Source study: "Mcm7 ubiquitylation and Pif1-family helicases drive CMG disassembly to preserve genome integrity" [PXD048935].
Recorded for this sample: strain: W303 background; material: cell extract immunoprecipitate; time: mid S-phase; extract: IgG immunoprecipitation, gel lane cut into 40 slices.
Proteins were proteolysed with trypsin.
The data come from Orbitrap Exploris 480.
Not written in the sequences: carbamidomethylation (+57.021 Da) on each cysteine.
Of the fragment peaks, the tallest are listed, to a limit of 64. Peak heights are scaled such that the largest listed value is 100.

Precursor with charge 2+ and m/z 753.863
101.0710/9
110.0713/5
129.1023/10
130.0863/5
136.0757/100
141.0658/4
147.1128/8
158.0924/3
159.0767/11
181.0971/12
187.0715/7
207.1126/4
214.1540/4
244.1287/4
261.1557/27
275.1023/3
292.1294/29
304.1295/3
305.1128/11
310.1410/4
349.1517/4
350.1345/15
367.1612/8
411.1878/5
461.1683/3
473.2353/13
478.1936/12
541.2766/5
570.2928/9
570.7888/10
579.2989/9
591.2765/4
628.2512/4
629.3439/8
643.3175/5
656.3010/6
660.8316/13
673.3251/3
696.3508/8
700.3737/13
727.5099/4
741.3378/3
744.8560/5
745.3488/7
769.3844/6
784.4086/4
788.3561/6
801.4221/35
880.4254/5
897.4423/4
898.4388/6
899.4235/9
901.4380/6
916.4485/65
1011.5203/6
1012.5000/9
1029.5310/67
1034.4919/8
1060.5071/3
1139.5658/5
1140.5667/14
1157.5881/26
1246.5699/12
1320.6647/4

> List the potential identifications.
N[Deamidated]AYQLDTARPDNK (very high)

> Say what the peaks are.
147.11 (y1 +K), 261.16 (y2 +N), 473.24 (y4 +PD), 700.37 (y6 +AR), 801.42 (y7 +T), 916.45 (y8 +D), 1029.53 (y9 +L), 1157.59 (y10 +Q), 579.30 (y10++), 1320.66 (y11 +Y), 660.83 (y11++), 696.35 (y12++ +A), 187.07 (b2 +N[Deamidated]A), 350.13 (b3 +Y), 478.19 (b4 +Q), 591.28 (b5 +L), 1034.49 (b9), 1246.57 (b11 +PD), 129.10 (y1-H2O), 130.09 (y1-NH3), 244.13 (y2-NH3), 898.44 (y8-H2O), 899.42 (y8-NH3), 1011.52 (y9-H2O), 1012.50 (y9-NH3), 1140.57 (y10-NH3), 570.29 (y10-H2O++), 570.79 (y10-NH3++), 461.17 (b4-NH3), 159.08 (a2), 744.86 (prec-H2O++), 745.35 (prec-NH3++), 292.13 (int(YQ)), 101.07 (imm. Q), 136.08 (imm. Y)